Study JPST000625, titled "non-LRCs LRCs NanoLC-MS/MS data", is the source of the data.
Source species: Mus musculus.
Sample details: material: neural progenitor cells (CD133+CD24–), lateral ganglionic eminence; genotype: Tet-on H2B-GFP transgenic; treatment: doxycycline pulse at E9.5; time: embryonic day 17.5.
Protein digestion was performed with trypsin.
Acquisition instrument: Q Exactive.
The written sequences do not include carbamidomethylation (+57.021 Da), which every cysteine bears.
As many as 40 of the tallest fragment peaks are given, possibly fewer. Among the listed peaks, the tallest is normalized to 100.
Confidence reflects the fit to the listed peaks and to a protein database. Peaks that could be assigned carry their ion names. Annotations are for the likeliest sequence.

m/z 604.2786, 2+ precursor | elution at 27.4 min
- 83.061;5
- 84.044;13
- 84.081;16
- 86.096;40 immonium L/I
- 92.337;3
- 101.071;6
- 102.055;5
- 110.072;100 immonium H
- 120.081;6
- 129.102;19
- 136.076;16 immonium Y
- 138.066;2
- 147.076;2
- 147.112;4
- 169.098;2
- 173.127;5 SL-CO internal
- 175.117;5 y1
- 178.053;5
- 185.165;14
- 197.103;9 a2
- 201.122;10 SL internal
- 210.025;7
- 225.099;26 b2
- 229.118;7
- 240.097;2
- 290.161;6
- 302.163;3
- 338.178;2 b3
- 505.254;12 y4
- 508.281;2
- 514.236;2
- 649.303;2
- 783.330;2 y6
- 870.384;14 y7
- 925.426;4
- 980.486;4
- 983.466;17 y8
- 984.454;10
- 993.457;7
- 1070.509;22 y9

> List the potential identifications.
{"HSLSYDCIGR": "confident"}

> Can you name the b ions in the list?
b2 and b3.

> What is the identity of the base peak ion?
m/z 110.072 is assigned as immonium H, that is, the immonium ion of histidine.